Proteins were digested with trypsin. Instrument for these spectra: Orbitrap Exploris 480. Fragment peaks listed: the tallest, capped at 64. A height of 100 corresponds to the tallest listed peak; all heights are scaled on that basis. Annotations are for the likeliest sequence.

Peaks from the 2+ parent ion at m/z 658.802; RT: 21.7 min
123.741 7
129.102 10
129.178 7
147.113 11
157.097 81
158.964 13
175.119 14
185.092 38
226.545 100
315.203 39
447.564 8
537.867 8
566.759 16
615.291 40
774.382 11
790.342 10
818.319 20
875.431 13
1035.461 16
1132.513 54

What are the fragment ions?
y1 +K 147.113, y3 +PA 315.203, y7 774.382, y8 +T 875.431, y9 +C(cam) 1035.461, y10 +P 1132.513, y10 2+ 566.759, y11 2+ +P 615.291, b2 +SP 185.092, y1-H2O 129.102, a2 157.097

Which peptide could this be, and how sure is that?
SPPC(cam)TGEC(cam)IPAK (prob. 99%)